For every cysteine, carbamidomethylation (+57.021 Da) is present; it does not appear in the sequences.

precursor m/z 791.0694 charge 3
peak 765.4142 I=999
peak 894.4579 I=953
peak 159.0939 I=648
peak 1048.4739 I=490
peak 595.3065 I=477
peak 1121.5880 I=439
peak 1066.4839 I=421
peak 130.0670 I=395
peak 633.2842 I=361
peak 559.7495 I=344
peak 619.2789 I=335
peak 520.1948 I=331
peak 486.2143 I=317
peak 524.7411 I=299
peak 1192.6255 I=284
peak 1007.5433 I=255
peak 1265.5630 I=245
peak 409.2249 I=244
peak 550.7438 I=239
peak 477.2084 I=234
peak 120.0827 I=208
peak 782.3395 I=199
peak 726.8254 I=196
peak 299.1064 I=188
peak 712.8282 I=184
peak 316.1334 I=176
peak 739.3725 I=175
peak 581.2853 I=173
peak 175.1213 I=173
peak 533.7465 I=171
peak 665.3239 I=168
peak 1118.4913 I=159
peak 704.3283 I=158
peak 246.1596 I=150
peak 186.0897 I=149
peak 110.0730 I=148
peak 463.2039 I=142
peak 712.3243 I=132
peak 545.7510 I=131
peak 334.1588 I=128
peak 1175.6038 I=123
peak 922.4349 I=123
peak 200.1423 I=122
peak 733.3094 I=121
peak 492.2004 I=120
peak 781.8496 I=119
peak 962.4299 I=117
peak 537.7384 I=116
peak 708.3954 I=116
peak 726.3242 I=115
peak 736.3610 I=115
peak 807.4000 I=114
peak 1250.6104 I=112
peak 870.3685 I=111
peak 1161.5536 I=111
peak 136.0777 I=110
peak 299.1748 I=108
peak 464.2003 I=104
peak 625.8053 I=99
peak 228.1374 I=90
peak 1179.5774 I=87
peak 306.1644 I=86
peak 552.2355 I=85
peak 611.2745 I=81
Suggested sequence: NGWGHIAADGSIANLEGLWYAR, very high
PTMs: none
Formula: C107H155N31O31
Monoisotopic mass: 2370.1505 Da
Matched intensity: 59%
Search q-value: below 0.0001
Identified fragments:
765.4142	y6
894.4579	y7
159.0939	immonium W
1048.4739	b11-H2O
595.3065	y4
1121.5880	y9
1066.4839	b11
524.7411	b11-H2O^2
1192.6255	y10
1007.5433	y8
409.2249	y3
739.3725	b15^2
581.2853	b12-H2O^2
175.1213	y1
533.7465	b11^2
665.3239	b6
246.1596	y2
186.0897	int. AN
110.0730	immonium H
1175.6038	y10-NH3
922.4349	b9
200.1423	int. NL-CO
962.4299	b10-NH3
708.3954	y5
736.3610	b7
807.4000	b8
1250.6104	b13
1161.5536	b12-H2O
136.0777	immonium Y
299.1748	int. IAN
625.8053	b13^2
228.1374	int. NL
1179.5774	b12
552.2355	b5

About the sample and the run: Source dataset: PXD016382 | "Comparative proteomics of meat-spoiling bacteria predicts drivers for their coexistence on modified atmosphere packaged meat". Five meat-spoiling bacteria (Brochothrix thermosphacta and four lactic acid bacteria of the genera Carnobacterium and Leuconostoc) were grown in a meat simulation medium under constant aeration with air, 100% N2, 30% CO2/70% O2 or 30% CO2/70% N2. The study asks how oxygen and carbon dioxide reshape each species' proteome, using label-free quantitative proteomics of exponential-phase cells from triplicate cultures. Sample details: material: bacterial cells; medium: meat simulation medium; time: exponential growth phase. Cleavage enzyme: trypsin. Instrument: Q Exactive HF-X (fragmentation by HCD).